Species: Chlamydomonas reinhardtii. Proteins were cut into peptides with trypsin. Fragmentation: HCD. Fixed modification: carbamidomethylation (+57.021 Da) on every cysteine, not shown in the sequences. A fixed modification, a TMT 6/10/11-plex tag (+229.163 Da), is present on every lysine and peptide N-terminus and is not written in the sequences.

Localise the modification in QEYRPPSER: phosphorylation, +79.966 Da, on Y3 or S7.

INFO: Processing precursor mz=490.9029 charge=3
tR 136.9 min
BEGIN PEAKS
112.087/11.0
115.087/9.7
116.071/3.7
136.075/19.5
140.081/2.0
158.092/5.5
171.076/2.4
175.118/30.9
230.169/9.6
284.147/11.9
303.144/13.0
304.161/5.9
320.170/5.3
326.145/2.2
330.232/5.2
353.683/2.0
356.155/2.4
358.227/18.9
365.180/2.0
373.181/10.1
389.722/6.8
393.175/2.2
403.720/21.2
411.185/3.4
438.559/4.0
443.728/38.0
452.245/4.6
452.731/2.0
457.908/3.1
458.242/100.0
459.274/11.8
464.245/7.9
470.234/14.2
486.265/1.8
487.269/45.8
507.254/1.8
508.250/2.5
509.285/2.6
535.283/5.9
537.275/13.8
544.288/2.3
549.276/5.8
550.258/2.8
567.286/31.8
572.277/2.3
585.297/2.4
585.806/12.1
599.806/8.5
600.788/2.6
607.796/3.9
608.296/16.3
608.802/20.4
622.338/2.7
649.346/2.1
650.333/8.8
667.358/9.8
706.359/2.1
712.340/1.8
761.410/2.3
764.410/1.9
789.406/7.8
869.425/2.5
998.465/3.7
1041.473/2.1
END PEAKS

It is on S7, making the peptide QEYRPPS(ph)ER. Putting the modification on S7 matches b4 2+ at 403.720, b5 2+ at 452.245 and b3 at 650.333; putting it on Y3 does not.

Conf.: near certain, 99%
Fragment annotation: 458.242: prec-H3PO4 3+, 487.269: b2, 443.728: b5-NH3 2+, 567.286: y5-H3PO4, 175.118: y1, 403.720: b4 2+, 136.075: immonium Y, 358.227: b1, 470.234: y4-H3PO4, 284.147: y5-H3PO4 2+, 459.274: a2, 112.087: immonium R-NH3, 373.181: y3-H3PO4, 230.169: cleaved tag, 650.333: b3, 599.806: b8-H3PO4 2+, 789.406: b4-NH3, 535.283: b7-H3PO4 2+, 304.161: y2, 158.092: y1-NH3, 320.170: YR internal, 330.232: a1, 452.245: b5 2+, 411.185: y6 2+, 622.338: a3, 508.250: y8-H3PO4 2+